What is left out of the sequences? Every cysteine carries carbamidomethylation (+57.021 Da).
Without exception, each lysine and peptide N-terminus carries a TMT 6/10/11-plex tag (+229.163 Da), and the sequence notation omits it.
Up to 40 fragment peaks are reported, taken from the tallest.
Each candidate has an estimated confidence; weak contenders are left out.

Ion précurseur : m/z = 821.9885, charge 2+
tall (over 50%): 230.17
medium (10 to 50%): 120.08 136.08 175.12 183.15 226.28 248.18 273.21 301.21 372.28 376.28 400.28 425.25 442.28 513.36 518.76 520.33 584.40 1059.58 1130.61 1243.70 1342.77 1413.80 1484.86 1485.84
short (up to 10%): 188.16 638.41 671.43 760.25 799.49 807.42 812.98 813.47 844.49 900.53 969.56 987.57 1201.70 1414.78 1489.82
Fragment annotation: 175.12 is y1; 230.17 is intact tag; 273.21 is a1; 301.21 is b1; 372.28 is a2; 400.28 is b2; 425.25 is y4-NH3; 442.28 is y4; 513.36 is b3; 584.40 is b4; 671.43 is b5; 799.49 is b6; 812.98 is prec-H2O^2+; 813.47 is prec-NH3^2+; 844.49 is y8; 900.53 is b7; 969.56 is b8-H2O; 987.57 is b8; 1059.58 is y10; 1130.61 is y11; 1201.70 is b10; 1243.70 is y12; 1342.77 is y13
Match: AVLASQTSLTPLGR [secure, 99%]
Chemical formula: C69[13C]4H128N19[15N]O22
Protein match: Syntaxin-binding protein 4 (STXBP4, Q6ZWJ1)
Taxon: Homo sapiens
Residues whose order the peaks leave open: L9-T10, P11-G13

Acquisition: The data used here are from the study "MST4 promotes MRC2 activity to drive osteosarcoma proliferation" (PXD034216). Taxonomy: Homo sapiens. Conditions of this sample: strain: SaOS-2; material: osteosarcoma cells; tmt mix: MST4 overexpression and empty vector control, three replicates each. Proteins were proteolysed with trypsin. The instrument was Orbitrap Fusion, and the fragmentation method was HCD.